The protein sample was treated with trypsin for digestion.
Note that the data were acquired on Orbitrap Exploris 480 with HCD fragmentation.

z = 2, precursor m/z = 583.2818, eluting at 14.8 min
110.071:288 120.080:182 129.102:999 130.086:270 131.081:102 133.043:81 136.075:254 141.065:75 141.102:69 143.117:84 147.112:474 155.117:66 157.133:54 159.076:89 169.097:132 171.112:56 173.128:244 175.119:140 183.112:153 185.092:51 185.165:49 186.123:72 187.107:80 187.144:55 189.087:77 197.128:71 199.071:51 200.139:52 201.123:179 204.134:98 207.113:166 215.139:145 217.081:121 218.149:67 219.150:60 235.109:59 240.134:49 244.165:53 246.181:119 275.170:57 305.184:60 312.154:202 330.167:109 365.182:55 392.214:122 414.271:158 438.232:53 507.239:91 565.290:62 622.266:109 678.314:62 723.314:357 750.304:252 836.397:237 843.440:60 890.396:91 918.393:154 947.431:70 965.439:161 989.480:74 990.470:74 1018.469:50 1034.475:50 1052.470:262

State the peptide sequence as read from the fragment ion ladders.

Precursor m/z = 583.2818, charge = 2+, neutral mass = 1164.549 Da.

y ladder (C-terminus first), start = water + proton (19.018):
y1 147.112: +128.094 = K
y2 218.149: +71.037 = A
y3 305.184: +87.035 = S
y4 392.214: +87.030 = S
y5 507.239: +115.025 = D
y6 622.266: +115.027 = D
y7 723.314: +101.048 = T
y8 836.397: +113.083 = L/I
y9 965.439: +129.042 = E
y10 1052.470: +87.031 = S
The whole peptide (MH+) lies 113.09 above the last y ion, matching L/I

In the b series, reading runs from the N-terminus and begins at a proton (1.007):
b2 201.123: +200.116 = a gap (could be L/I + S, or T + V, in either order)
b3 330.167: +129.044 = E

Peptide match LSELTDDSSAK; calc. mass 1164.551 Da. These steps cannot tell L from I.

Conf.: secure, 99%
Fragment assignments:
* 129.102 = y1-H2O
* 147.112 = y1
* 723.314 = y7
* 130.086 = y1-NH3
* 1052.470 = y10
* 173.128 = a2
* 836.397 = y8
* 312.154 = b3-H2O
* 201.123 = b2
* 965.439 = y9
* 183.112 = b2-H2O
* 392.214 = y4
* 622.266 = y6
* 330.167 = b3
* 507.239 = y5
* 947.431 = y9-H2O
* 218.149 = y2
* 305.184 = y3
* 200.139 = y2-H2O